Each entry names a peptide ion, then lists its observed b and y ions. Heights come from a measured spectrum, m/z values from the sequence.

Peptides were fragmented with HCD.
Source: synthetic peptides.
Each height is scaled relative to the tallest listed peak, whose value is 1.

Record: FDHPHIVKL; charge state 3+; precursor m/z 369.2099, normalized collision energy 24
132.102 [0.24] y1
200.584 [0.01] b3^2+
236.678 [0.07] y4^2+
260.197 [0.33] y2
263.103 [0.22] b2
305.208 [0.08] y5^2+
317.640 [0.14] b5^2+
353.734 [0.63] y6^2+
359.265 [0.21] y3
374.182 [0.08] b6^2+
400.162 [0.23] b3
422.264 [0.61] y7^2+
423.716 [0.06] b7^2+
472.349 [0.13] y4
479.777 [1.00] y8^2+
487.764 [0.12] b8^2+
609.408 [0.07] y5
634.273 [0.12] b5
706.461 [0.27] y6
747.357 [0.04] b6
846.426 [0.06] b7

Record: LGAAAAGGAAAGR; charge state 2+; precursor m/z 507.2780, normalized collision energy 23
171.113 [0.21] b2
175.119 [0.03] y1
232.140 [0.05] y2
242.150 [0.24] b3
303.178 [0.05] y3
313.187 [0.33] b4
374.215 [0.08] y4
384.224 [0.44] b5
386.707 [0.08] y10^2+
422.225 [0.09] y11^2+
445.252 [0.06] y5
450.736 [0.07] y12^2+
455.261 [0.44] b6
502.273 [0.26] y6
512.283 [0.08] b7
559.295 [1.00] y7
630.332 [0.91] y8
640.341 [0.04] b9
701.369 [0.51] y9
711.378 [0.05] b10
772.406 [0.12] y10
900.465 [0.05] y12

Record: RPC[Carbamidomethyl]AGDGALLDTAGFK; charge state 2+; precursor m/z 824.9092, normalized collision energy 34
147.113 [1.00] y1
254.161 [0.14] b2
294.181 [0.82] y2
351.203 [0.81] y3
422.240 [0.28] y4
449.714 [0.13] b9^2+
506.256 [0.17] b10^2+
523.287 [0.52] y5
614.293 [0.12] b12^2+
657.277 [0.87] b6
746.859 [0.12] y15^2+
785.336 [0.54] b8
898.420 [0.81] b9
992.541 [0.15] y10
1011.504 [0.29] b10
1126.531 [0.81] b11
1298.616 [0.24] b13
1355.637 [0.41] b14

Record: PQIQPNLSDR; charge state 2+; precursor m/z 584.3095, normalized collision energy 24
175.119 [0.08] y1
226.119 [0.83] b2
290.146 [0.01] y2
339.203 [0.37] b3
351.182 [0.01] y6^2+
377.178 [0.05] y3
415.212 [0.01] y7^2+
467.261 [0.43] b4
471.754 [0.01] y8^2+
490.262 [0.02] y4
535.783 [0.08] y9^2+
564.314 [0.01] b5
604.305 [0.03] y5
678.357 [0.01] b6
701.358 [1.00] y6
791.441 [0.02] b7
829.416 [0.40] y7
878.473 [0.01] b8
942.500 [0.76] y8
993.500 [0.04] b9
1070.559 [0.05] y9

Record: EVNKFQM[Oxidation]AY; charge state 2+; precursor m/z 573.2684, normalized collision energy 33
182.081 [1.00] y1
229.118 [0.17] b2
253.118 [0.47] y2
343.161 [0.03] b3
400.154 [0.21] y3
447.213 [0.03] b7^2+
471.256 [0.05] b4
528.212 [0.07] y4
618.325 [0.12] b5
675.281 [0.05] y5
746.383 [0.11] b6
803.376 [0.14] y6
893.419 [0.05] b7
917.419 [0.36] y7
964.456 [0.03] b8